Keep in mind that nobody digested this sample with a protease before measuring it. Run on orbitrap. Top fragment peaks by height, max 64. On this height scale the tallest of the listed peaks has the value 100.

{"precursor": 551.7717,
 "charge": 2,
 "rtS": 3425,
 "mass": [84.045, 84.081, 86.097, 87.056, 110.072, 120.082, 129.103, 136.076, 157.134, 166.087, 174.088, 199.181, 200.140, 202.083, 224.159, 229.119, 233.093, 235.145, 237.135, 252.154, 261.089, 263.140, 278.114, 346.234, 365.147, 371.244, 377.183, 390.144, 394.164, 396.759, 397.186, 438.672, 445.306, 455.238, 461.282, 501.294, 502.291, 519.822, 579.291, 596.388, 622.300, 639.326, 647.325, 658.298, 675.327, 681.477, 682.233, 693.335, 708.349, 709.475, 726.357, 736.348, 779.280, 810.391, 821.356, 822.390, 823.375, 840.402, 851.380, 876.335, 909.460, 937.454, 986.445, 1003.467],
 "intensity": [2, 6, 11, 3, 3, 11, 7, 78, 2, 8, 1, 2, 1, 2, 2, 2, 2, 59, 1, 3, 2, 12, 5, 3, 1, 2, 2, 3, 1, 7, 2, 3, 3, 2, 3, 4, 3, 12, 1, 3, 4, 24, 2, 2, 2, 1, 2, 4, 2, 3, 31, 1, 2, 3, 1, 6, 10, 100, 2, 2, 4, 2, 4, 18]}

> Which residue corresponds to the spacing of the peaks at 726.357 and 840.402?
The observed gap, 114.045, agrees with the residue mass of asparagine (N), 114.043.

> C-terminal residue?
Phenylalanine [F].

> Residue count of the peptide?
9 residues long.

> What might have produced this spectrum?
- VYNSPRGYF	0.99

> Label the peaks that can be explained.
166.09 (y(1)+); 639.33 (y(5)+); 726.36 (y(6)+); 840.40 (y(7)+); 1003.47 (y(8)+); 263.14 (b(2)+); 377.18 (b(3)+); 937.45 (b(8)+); 622.30 (y(5)-NH3+); 708.35 (y(6)-H2O+); 822.39 (y(7)-H2O+); 823.38 (y(7)-NH3+); 986.45 (y(8)-NH3+); 235.15 (a(2)+); 909.46 (a(8)+); 174.09 (int(NS-CO)); 202.08 (int(NS)); 278.11 (int(YN)); 365.15 (int(YNS)); 455.24 (int(NSPR)); 87.06 (imm(N)); 120.08 (imm(F)); 136.08 (imm(Y))

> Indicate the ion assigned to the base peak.
m/z 840.402 corresponds to y(7)+, i.e. the last 7 residues (NSPRGYF), charge 1+.